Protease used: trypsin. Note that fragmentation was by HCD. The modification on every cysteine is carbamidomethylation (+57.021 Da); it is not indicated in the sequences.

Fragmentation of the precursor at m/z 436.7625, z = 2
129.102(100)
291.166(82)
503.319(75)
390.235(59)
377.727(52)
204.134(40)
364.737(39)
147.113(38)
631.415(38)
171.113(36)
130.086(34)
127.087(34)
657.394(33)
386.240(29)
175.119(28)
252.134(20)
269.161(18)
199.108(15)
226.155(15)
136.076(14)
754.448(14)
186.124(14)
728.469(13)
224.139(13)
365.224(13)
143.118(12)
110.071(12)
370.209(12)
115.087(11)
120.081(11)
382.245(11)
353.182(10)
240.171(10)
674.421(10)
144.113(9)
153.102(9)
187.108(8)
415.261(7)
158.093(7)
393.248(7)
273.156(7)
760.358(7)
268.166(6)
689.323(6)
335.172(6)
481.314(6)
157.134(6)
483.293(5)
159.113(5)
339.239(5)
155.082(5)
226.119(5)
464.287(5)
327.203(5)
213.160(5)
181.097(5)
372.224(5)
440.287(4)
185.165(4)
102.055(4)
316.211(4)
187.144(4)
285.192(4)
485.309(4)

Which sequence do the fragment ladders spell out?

At charge 2+, a precursor m/z of 436.7625 gives a neutral mass of 871.510 Da.

y series | from C-terminus | start H2O + H+ (19.018):
y1 147.113: +128.095 = K
y2 204.134: +57.021 = G
y3 291.166: +87.032 = S
y4 390.235: +99.069 = V
y5 503.319: +113.084 = L/I
y6 631.415: +128.096 = K
y7 728.469: +97.054 = P
Delta (MH+ - last y): 144.05 = a mass that would fit G + S

b ions: N-terminus first, starting mass one proton (1.007):
b? 370.209: +369.202 = residues left unassigned
b? 483.293: +113.084 = L/I

That gives [144.05]PKLVSGK; these steps do not settle the rest. L stands for leucine or isoleucine, which have the same mass.

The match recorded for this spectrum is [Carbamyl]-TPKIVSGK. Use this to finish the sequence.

[Carbamyl]-T weighs 144.053, for the gap of 144.05.
Total: 871.513 Da calculated, 871.510 Da from the precursor.

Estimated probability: 0.99
Annotation:
| m/z | ion |
|---|---|
| 129.10 | y1-H2O |
| 130.09 | y1-NH3 |
| 147.11 | y1 |
| 185.17 | internal-IV-CO |
| 186.12 | y2-H2O |
| 187.11 | y2-NH3 |
| 204.13 | y2 |
| 213.16 | internal-IV |
| 226.16 | internal-PK |
| 273.16 | y3-H2O |
| 291.17 | y3 |
| 316.21 | y6²⁺ |
| 339.24 | internal-PKI |
| 353.18 | b3-NH3 |
| 364.74 | y7²⁺ |
| 370.21 | b3 |
| 372.22 | y4-H2O |
| 390.24 | y4 |
| 483.29 | b4 |
| 485.31 | y5-H2O |
| 503.32 | y5 |
| 631.42 | y6 |
| 728.47 | y7 |